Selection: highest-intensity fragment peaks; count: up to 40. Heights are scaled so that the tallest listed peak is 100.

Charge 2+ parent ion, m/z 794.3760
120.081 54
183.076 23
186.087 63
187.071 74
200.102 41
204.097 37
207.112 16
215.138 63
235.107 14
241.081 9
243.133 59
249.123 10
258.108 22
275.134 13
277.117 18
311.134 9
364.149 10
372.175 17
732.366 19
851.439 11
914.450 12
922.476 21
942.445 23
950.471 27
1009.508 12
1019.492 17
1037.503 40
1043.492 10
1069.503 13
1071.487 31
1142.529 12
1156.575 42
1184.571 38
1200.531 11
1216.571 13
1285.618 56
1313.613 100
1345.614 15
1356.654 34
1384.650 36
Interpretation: LEEFGRFASFEAQG [0.99]
PTMs: none
Formula: C72H102N18O23
Calculated mass: 1586.7365 Da
Precursor mass error: +0.6 ppm
Explained intensity: 87%
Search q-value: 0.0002
Protein match: HLA class II histocompatibility antigen, DR alpha chain (HLA-DRA, P01903)
Location: 70-83
Organism: Homo sapiens
Neutral mass: 1586.737 Da
Order not fixed by the main ion series: L1-E2, G5-R6, F7-A8, Q13-G14
Matched peaks: Imm-F = 120.081, y2-H2O = 186.087, y2-NH3 = 187.071, int. AQ = 200.102, y2 = 204.097, int. SF-CO = 207.112, a2 = 215.138, int. SF = 235.107, b2 = 243.133, int. EF-CO = 249.123, y3-NH3 = 258.108, y3 = 275.134, int. EF = 277.117, int. SFE = 364.149, b3 = 372.175, b6 = 732.366, a8 = 922.476, b8 = 950.471, a9 = 1009.508, b9-H2O = 1019.492, b9 = 1037.503, y10 = 1069.503, a10 = 1156.575, b10 = 1184.571, y11 = 1216.571, a11 = 1285.618, b11 = 1313.613, y12 = 1345.614, a12 = 1356.654, b12 = 1384.650

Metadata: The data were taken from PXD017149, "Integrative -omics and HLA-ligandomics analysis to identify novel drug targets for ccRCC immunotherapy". Organism of origin: Homo sapiens. The sample: material: tumor tissue; clinical group: clear cell renal cell carcinoma; extract: HLA class II peptides (Tü39 and L243 immunoprecipitation). Keep in mind that nobody digested this sample with a protease before measuring it. Mass spectrometer: LTQ Orbitrap. Fragmentation method: HCD.